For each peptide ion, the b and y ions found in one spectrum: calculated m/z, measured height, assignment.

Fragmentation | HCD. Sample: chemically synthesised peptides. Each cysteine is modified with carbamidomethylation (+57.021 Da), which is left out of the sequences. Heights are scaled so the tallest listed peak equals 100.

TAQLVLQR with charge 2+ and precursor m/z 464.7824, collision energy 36
173.0921,34 "b2"
175.1190,39 "y1"
258.1686,1 "y4(2+)"
301.1506,21 "b3"
303.1775,28 "y2"
414.2347,4 "b4"
416.2616,67 "y3"
515.3300,96 "y4"
628.4141,100 "y5"
756.4727,60 "y6"
827.5098,7 "y7"

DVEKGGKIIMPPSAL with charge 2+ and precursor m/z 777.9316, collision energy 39
132.1019,18 "y1"
203.1390,8 "y2"
215.1026,32 "b2"
290.1711,5 "y3"
344.1452,6 "b3"
387.2238,48 "y4"
414.2347,3 "b8(2+)"
472.2402,3 "b4"
484.2766,100 "y5"
529.2617,6 "b5"
586.2831,6 "b6"
615.3171,2 "y6"
670.8840,6 "y13(2+)"
714.3781,15 "b7"
827.4622,10 "b8"
940.5462,7 "b9"
1071.5867,6 "b10"

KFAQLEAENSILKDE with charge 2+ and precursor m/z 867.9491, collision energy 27
148.0604,2 "y1"
263.0874,5 "y2"
276.1707,15 "b2"
347.2078,8 "b3"
391.1823,97 "y3"
459.2400,2 "b8(2+)"
475.2664,6 "b4"
504.2664,57 "y4"
516.2615,3 "b9(2+)"
559.7775,23 "b10(2+)"
588.3504,18 "b5"
616.3195,3 "b11(2+)"
617.3505,9 "y5"
672.8615,2 "b12(2+)"
704.3825,8 "y6"
717.3930,17 "b6"
730.3674,3 "y13(2+)"
736.9090,4 "b13(2+)"
788.4301,12 "b7"
794.4225,100 "b14(2+)"
818.4254,13 "y7"
917.4727,18 "b8"
947.4680,9 "y8"
1018.5051,18 "y9"
1031.5156,9 "b9"
1118.5476,26 "b10"
1147.5477,21 "y10"
1231.6317,39 "b11"
1260.6318,15 "y11"
1344.7158,35 "b12"
1388.6903,4 "y12"
1459.7275,10 "y13"
1606.7959,2 "y14"

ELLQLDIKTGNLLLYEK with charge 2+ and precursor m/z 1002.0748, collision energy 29
147.1128,25 "y1"
243.1339,79 "b2"
276.1554,49 "y2"
356.2180,34 "b3"
439.2187,100 "y3"
484.2766,55 "b4"
552.3028,54 "y4"
589.8426,4 "y10(2+)"
597.3607,24 "b5"
613.3430,10 "b11(2+)"
646.3846,8 "y11(2+)"
665.3868,21 "y5"
669.8850,13 "b12(2+)"
703.8981,6 "y12(2+)"
712.3876,46 "b6"
726.4271,9 "b13(2+)"
760.4401,17 "y13(2+)"
778.4709,8 "y6"
782.9691,5 "b14(2+)"
824.4694,43 "y14(2+)"
825.4716,35 "b7"
881.0115,53 "y15(2+)"
892.5139,6 "y7"
937.5535,11 "y16(2+)"
949.5353,35 "y8"
1050.5830,82 "y9"
1054.6143,13 "b9"
1111.6357,4 "b10"
1178.6780,87 "y10"
1225.6787,8 "b11"
1291.7620,59 "y11"
1338.7627,11 "b12"
1406.7889,84 "y12"
1451.8468,14 "b13"
1519.8730,53 "y13"
1564.9309,12 "b14"
1647.9316,12 "y14"
1727.9941,5 "b15"
1761.0156,4 "y15"

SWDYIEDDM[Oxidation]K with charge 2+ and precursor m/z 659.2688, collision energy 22
147.1128,2 "y1"
274.1186,66 "b2"
294.1482,6 "y2"
389.1456,42 "b3"
409.1751,4 "y3"
522.7131,1 "y8(2+)"
524.2021,19 "y4"
552.2089,18 "b4"
615.7528,6 "y9(2+)"
653.2447,42 "y5"
665.2930,10 "b5"
766.3287,39 "y6"
794.3356,3 "b6"
909.3625,1 "b7"
929.3921,38 "y7"
1024.3894,2 "b8"
1044.4191,100 "y8"

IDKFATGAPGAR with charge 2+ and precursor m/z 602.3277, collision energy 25
175.1190,14 "y1"
229.1183,10 "b2"
357.2133,24 "b3"
400.2303,29 "y4"
471.2674,8 "y5"
488.2722,94 "y10(2+)"
504.2816,41 "b4"
528.2889,42 "y6"
545.7856,35 "y11(2+)"
575.3188,26 "b5"
629.3365,70 "y7"
676.3665,18 "b6"
700.3737,100 "y8"
733.3879,4 "b7"
804.4250,15 "b8"
847.4421,83 "y9"
975.5370,4 "y10"

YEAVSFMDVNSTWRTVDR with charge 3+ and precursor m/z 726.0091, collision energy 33
175.1190,62 "y1"
290.1459,4 "y2"
293.1132,48 "b2"
364.1503,34 "b3"
389.2143,4 "y3"
510.7647,4 "y8(2+)"
567.7861,6 "y9(2+)"
617.3204,37 "y10(2+)"
674.8339,13 "y11(2+)"
740.3541,14 "y12(2+)"
813.8883,24 "y13(2+)"
857.4043,100 "y14(2+)"
906.9385,33 "y15(2+)"
942.4571,66 "y16(2+)"
1006.9784,6 "y17(2+)"

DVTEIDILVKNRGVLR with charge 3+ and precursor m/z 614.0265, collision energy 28
175.1190,5 "y1"
215.1026,23 "b2"
288.2030,2 "y2"
300.7007,1 "y5(2+)"
316.1503,10 "b3"
357.7221,1 "y6(2+)"
421.7696,3 "y7(2+)"
444.2929,1 "y4"
445.1929,6 "b4"
471.3038,4 "y8(2+)"
527.8458,6 "y9(2+)"
558.2770,1 "b5"
584.3879,14 "y10(2+)"
641.9013,41 "y11(2+)"
673.3039,1 "b6"
698.4434,42 "y12(2+)"
762.9647,33 "y13(2+)"
813.4885,100 "y14(2+)"

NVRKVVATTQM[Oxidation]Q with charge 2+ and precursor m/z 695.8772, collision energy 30
147.0764,28 "y1"
214.1186,3 "b2"
294.1118,100 "y2"
370.2197,10 "b3"
422.1704,14 "y3"
498.3147,9 "b4"
523.2181,15 "y4"
549.3250,19 "b10(2+)"
597.3831,26 "b5"
622.8427,33 "b11(2+)"
624.2657,12 "y5"
767.4886,38 "b7"
794.3713,9 "y7"
868.5363,28 "b8"
969.5840,23 "b9"
1021.5347,2 "y9"
1097.6426,60 "b10"
1244.6780,8 "b11"

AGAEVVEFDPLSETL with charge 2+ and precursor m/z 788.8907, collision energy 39
129.0659,37 "b2"
132.1019,47 "y1"
200.1030,66 "b3"
233.1496,100 "y2"
329.1456,100 "b4"
362.1922,2 "y3"
428.2140,79 "b5"
527.2824,22 "b6"
656.3250,14 "b7"
659.3610,14 "y6"
803.3934,6 "b8"
918.4203,16 "b9"

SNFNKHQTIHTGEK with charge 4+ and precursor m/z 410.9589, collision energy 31
147.1128,84 "y1"
202.0822,68 "b2"
217.6159,11 "y4(2+)"
276.1554,12 "y2"
286.1454,30 "y5(2+)"
333.1768,52 "y3"
342.6874,12 "y6(2+)"
393.2112,18 "y7(2+)"
393.5474,11 "y10(3+)"
431.5617,44 "y11(3+)"
434.2245,100 "y4"
455.8935,9 "b12(3+)"
457.2405,31 "y8(2+)"
480.5845,73 "y12(3+)"
498.9077,8 "b13(3+)"
525.7700,75 "y9(2+)"
571.2834,73 "y5"
589.8174,19 "y10(2+)"
646.8389,44 "y11(2+)"
684.3675,16 "y6"
720.3731,14 "y12(2+)"
785.4152,25 "y7"
913.4738,17 "y8"
1050.5327,10 "y9"

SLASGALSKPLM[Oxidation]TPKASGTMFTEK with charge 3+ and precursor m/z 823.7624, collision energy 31
147.1128,38 "y1"
201.1234,100 "b2"
272.1605,37 "b3"
276.1554,17 "y2"
377.2031,31 "y3"
416.2140,13 "b5"
487.2511,20 "b6"
524.2715,11 "y4"
655.3120,10 "y5"
687.3672,16 "b8"
827.9126,62 "y15(2+)"
891.9601,18 "y16(2+)"
900.4131,13 "y8"
971.4503,14 "y9"
992.0181,24 "y18(2+)"
1027.5366,12 "y19(2+)"
1056.0474,28 "y20(2+)"
1099.5452,36 "y10"
1099.5634,36 "y21(2+)"
1135.0820,16 "y22(2+)"
1172.6344,14 "b12"
1196.5980,21 "y11"
1297.6456,11 "y12"